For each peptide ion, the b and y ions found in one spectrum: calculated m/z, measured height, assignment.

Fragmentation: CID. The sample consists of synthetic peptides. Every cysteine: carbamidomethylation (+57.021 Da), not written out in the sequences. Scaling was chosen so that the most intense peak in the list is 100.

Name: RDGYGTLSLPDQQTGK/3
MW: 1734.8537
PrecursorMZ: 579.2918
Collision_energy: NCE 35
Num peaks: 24
305.182 1 y3
382.190 2 b7++
387.193 33 y7++
425.706 6 b8++
433.241 1 y4
443.735 6 y8++
482.248 28 b9++
487.251 4 y9++
492.220 1 b4
530.775 1 b10++
543.793 3 y10++
561.299 18 y5
650.289 3 b6
652.318 2 b12++
676.326 2 y6
716.347 3 b13++
763.373 4 b7
766.871 3 b14++
773.379 100 y7
795.381 2 b15++
850.405 7 b8
886.463 3 y8
963.489 13 b9
973.495 4 y9

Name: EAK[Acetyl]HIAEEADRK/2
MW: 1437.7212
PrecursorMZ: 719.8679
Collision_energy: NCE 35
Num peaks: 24
303.214 40 y2
371.193 21 b3
409.704 1 y7++
418.241 6 y3
489.278 23 y4
508.251 20 b4
534.775 19 y9++
568.765 1 b10++
618.321 25 y5
619.828 38 y10++
621.336 43 b5
646.815 100 b11++
655.347 73 y11++
692.373 19 b6
747.363 19 y6
818.400 96 y7
821.415 20 b7
931.484 48 y8
950.458 10 b8
1021.495 4 b9
1068.543 49 y9
1136.522 41 b10
1238.649 1 y10
1292.623 5 b11

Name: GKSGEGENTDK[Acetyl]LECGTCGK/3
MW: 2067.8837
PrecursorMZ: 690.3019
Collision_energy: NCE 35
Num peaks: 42
204.134 3 y2
258.624 1 b6++
273.156 2 b3
330.177 1 b4
341.636 6 y6++
364.165 15 y3
406.157 5 y7++
430.691 2 b9++
459.220 7 b5
462.699 7 y8++
465.213 11 y4
488.204 6 b10++
516.241 3 b6
522.234 40 y5
547.752 11 y9++
573.257 19 b11++
605.266 7 y10++
629.799 35 b12++
645.284 10 b7
655.789 11 y11++
682.265 84 y6
712.811 4 y12++
759.327 8 b8
774.336 23 b14++
777.332 2 y13++
802.846 6 b15++
805.843 9 y14++
811.307 100 y7
853.370 12 b16++
860.374 5 b9
870.364 5 y15++
898.875 2 y16++
924.391 57 y8
933.386 19 b17++
942.391 11 y17++
961.896 7 b18++
975.401 13 b10
1094.497 8 y9
1145.507 9 b11
1209.524 3 y10
1258.591 8 b12
1387.634 2 b13

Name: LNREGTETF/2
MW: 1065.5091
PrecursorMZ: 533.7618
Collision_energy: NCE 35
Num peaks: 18
166.086 22 y1
228.134 6 b2
267.134 58 y2
384.235 24 b3
396.177 6 y3
400.698 6 b7++
420.198 8 y7++
451.222 96 b8++
497.224 8 y4
513.278 16 b4
554.246 4 y5
570.299 10 b5
671.347 24 b6
683.288 12 y6
800.390 100 b7
839.389 18 y7
901.437 52 b8
953.432 6 y8

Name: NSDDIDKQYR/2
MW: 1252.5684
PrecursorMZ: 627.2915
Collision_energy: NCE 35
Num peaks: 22
202.082 9 b2
317.109 5 b3
338.182 3 y2
355.185 2 y5++
394.675 1 b7++
411.727 19 y6++
432.136 31 b4
458.704 4 b8++
466.241 20 y3
469.241 50 y7++
526.754 44 y8++
540.236 2 b9++
545.220 16 b5
570.270 49 y9++
594.336 100 y4
660.247 22 b6
709.363 56 y5
788.342 2 b7
822.447 50 y6
937.474 23 y7
1052.501 17 y8
1139.533 2 y9

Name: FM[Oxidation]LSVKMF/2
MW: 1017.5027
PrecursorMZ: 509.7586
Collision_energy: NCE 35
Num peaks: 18
166.086 12 y1
262.649 3 y4++
295.111 68 b2
297.127 18 y2
361.699 6 b6++
362.707 3 y6++
408.195 24 b3
425.222 16 y3
427.219 28 b7++
436.224 10 y7++
495.227 23 b4
524.290 11 y4
594.296 12 b5
611.322 40 y5
722.391 17 b6
724.406 100 y6
853.431 28 b7
871.442 5 y7

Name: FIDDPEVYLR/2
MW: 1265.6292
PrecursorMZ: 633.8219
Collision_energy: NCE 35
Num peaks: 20
261.160 19 b2
288.203 5 y2
376.187 10 b3
388.719 3 y6++
446.232 1 y7++
451.266 17 y3
491.214 31 b4
503.746 3 y8++
550.335 4 y4
560.288 5 y9++
588.266 7 b5
679.377 4 y5
717.309 2 b6
776.430 59 y6
816.377 12 b7
891.457 20 y7
979.441 4 b8
1006.484 100 y8
1092.525 4 b9
1119.568 3 y9

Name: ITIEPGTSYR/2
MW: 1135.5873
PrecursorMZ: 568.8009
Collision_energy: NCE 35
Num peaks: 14
215.139 10 b2
328.223 2 b3
338.182 1 y2
340.672 7 y6++
425.214 2 y3
457.266 37 b4
461.735 10 y8++
512.259 4 y9++
554.318 1 b5
583.283 2 y5
680.336 100 y6
809.379 25 y7
922.463 29 y8
1023.511 3 y9